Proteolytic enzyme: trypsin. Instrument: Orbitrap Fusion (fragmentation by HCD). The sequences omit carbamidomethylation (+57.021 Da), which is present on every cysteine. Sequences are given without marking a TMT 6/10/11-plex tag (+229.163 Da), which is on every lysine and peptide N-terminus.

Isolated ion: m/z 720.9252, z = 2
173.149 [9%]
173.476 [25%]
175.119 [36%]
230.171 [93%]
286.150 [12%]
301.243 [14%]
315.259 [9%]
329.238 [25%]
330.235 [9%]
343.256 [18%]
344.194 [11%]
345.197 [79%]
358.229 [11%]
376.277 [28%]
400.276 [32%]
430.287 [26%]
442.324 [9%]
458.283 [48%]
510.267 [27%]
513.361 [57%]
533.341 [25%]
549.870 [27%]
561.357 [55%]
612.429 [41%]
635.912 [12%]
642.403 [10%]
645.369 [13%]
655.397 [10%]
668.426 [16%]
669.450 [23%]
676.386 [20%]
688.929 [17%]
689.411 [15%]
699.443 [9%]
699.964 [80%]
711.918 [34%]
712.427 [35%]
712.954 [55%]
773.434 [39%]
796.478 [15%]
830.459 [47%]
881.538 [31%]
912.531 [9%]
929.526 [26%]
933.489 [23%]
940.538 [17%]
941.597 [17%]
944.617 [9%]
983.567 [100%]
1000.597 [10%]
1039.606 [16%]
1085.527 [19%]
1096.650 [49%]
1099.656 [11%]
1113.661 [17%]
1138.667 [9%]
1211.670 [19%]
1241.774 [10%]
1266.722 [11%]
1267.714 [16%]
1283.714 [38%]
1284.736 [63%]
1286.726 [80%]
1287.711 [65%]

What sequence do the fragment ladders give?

A precursor at m/z 720.9252 with charge 2+ means a neutral mass of 1439.836 Da.

y ions: C-terminus first, starting mass water plus a proton (19.018):
y1 175.119: +156.101 = R
y? 645.369: +470.250 = a stretch of undetermined residues
y? 773.434: +128.065 = Q
y? 983.567: +210.133 = a gap consistent with L/I + P
y? 1096.650: +113.083 = L/I
Remaining mass between the last y ion and MH+: 344.19 = D with the terminal +229.16

Start at 1.007 (a proton) and follow the b series from the N-terminus:
b1 345.197: +344.190 = D with the terminal +229.16
b2 458.283: +113.086 = L/I
b4 668.426: +210.143 = a gap consistent with L/I + P
b5 796.478: +128.052 = Q
b7 940.538: +144.060 = a gap consistent with G + S
b8 1039.606: +99.068 = V
b9 1138.667: +99.061 = V
b10 1266.722: +128.055 = Q
Remaining mass between the last b ion and MH+ - H2O: 156.11 = R

What the steps support is DL[210.143 Da]Q[144.060 Da]VVQR; they leave the rest open. Read L as L or I.

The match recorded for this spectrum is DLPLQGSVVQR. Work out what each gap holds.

PL accounts for the 210.143 gap (calc. 210.137).
GS accounts for the 144.060 gap (calc. 144.053).
Total: 1439.830 Da calculated, 1439.836 Da from the precursor.

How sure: 99%
Peak assignments: 175.119 -> y1 +R; 645.369 -> y6; 773.434 -> y7 +Q; 983.567 -> y9 +PL; 1096.650 -> y10 +L; 345.197 -> b1 +D; 458.283 -> b2 +L; 668.426 -> b4 +PL; 796.478 -> b5 +Q; 940.538 -> b7 +GS; 1039.606 -> b8 +V; 1138.667 -> b9 +V; 1266.722 -> b10 +Q; 286.150 -> y2-NH3; 430.287 -> a2; 912.531 -> a7; 711.918 -> prec-H2O^2+; 230.171 -> intact tag